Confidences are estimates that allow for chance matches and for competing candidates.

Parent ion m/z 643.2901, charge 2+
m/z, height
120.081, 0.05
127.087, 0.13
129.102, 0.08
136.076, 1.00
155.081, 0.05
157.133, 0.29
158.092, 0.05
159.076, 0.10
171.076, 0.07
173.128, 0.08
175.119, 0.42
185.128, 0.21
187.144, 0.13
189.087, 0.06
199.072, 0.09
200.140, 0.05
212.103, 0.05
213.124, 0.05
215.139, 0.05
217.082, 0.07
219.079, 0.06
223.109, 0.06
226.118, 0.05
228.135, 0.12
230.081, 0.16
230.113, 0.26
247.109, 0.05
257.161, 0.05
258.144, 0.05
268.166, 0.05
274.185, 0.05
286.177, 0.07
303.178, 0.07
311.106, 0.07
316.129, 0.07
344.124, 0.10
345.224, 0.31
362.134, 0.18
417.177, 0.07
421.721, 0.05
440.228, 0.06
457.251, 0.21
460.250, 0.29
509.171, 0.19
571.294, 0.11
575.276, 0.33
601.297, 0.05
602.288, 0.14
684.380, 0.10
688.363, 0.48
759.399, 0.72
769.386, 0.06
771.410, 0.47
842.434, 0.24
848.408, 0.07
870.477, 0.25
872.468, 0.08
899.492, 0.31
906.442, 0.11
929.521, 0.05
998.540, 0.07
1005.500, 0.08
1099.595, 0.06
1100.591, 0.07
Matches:
* ESYM[Oxidation]ALDDAVR | 99%
Formula: C53H84N14O21S
Precursor mass error: +0.0 ppm
Cleavages seen: 9 of 10
Protein match: ubiquitinyl hydrolase 1 (PTSG_11701, F2TZU7)
Position in protein: 634-644
Organism: Salpingoeca rosetta
Precursor neutral mass: 1284.566 Da
Residues the ladder does not order: E1-S2
Labelled peaks: 175.119 [y1], 274.185 [y2], 345.224 [y3], 460.250 [y4], 575.276 [y5], 688.363 [y6], 759.399 [y7], 906.442 [y8], 217.082 [b2], 158.092 [y1-NH3], 257.161 [y2-NH3], 842.434 [y8-CH4SO], 1005.500 [y9-CH4SO], 199.072 [b2-H2O], 362.134 [b3-H2O], 509.171 [b4-H2O], 189.087 [a2], 157.133 [internal-AL-CO], 185.128 [internal-AL], 219.079 [internal-M[Oxidation]A], 311.106 [internal-YM[Oxidation]], 136.076 [imm Y]

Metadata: Peptides were produced with trypsin as the protease.